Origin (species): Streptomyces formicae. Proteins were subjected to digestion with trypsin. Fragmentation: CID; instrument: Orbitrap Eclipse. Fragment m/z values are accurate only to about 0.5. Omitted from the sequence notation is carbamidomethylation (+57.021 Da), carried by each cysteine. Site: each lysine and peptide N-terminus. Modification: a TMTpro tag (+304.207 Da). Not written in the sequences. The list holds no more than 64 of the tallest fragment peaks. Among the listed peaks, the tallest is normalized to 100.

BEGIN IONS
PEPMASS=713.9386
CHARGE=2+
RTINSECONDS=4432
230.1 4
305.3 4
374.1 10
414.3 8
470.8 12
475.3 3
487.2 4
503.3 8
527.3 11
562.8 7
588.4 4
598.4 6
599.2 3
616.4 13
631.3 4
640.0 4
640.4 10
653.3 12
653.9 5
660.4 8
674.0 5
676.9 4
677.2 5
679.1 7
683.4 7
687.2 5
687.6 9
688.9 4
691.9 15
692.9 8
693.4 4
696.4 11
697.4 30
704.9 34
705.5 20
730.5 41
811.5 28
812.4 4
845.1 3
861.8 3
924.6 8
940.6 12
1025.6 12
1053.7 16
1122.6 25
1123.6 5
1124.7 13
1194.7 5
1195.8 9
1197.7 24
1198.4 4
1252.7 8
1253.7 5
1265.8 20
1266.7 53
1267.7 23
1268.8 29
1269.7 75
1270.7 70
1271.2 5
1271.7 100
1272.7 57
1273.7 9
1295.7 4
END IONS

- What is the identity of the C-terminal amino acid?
  Arginine, symbol R.

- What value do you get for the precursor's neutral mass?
  1425.863 Da, calculated as (m/z − 1.00728) × 2.

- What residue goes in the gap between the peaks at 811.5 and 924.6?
  gap=113.1; residue=leucine or isoleucine (L/I); residue mass=113.1

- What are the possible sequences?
  PTLNPLLAAGR
Confidence in the match: secure

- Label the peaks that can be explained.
  y_4 at 374.1, a_2 at 475.3, y_5 at 487.2, b_2 at 503.3, a_3 at 588.4, b_3-H2O at 598.4, b_3 at 616.4, y_7 at 697.4, p-H2O++ at 704.9, b_4 at 730.5, y_8 at 811.5, y_8 iso1 at 812.4, y_9 at 924.6, b_6 at 940.6, y_10 at 1025.6, b_7 at 1053.7, b_8 at 1124.7, b_9 at 1195.8, b_10 at 1252.7, b_10 iso1 at 1253.7

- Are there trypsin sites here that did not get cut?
  There are none.